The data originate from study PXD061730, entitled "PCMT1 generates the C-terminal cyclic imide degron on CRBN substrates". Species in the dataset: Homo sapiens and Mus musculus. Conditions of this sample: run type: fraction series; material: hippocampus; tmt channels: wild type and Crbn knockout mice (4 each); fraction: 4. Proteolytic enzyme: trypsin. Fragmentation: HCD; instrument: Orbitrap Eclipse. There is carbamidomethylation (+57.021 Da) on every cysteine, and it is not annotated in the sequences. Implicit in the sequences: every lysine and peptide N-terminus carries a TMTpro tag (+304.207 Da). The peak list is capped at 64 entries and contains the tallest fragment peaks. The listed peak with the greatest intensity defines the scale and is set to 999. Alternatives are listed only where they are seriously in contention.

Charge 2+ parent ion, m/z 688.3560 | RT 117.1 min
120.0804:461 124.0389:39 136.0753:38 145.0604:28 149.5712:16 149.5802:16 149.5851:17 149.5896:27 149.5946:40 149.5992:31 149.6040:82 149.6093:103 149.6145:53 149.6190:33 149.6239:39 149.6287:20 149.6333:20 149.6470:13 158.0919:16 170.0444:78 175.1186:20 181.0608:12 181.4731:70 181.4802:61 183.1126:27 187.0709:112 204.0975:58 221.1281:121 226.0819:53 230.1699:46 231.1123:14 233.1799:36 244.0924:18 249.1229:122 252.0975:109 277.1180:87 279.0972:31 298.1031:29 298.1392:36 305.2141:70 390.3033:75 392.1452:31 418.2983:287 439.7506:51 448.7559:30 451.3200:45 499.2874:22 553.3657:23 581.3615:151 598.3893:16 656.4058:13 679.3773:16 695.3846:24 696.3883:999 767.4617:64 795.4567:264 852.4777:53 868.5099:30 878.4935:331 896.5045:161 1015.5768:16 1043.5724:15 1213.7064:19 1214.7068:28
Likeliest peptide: LYDVTFENA [very strong, 99%]
Modified residues: only the fixed ones
Formula: C57[13C]7H95N11[15N]2O20
Calculated mass: 1374.6992 Da
Mass error: -1.3 ppm
Explained intensity: 71%
Bond coverage: 7 of 8
Order not fixed by the main ion series: N8-A9
Interpreted peaks:
696.3883,b3
120.0804,F immonium
878.4935,b5-18
418.2983,b1
795.4567,b4
896.5045,b5
581.3615,b2
249.1229,TF internal
221.1281,TF-28 internal
187.0709,y2-17
277.1180,FE internal
390.3033,a1
305.2141,cleaved tag
767.4617,a4
204.0975,y2
226.0819,EN-18 internal
136.0753,Y immonium
279.0972,YD internal
868.5099,a5
553.3657,a2
244.0924,EN internal
1015.5768,a6
1043.5724,b6
231.1123,TF-18 internal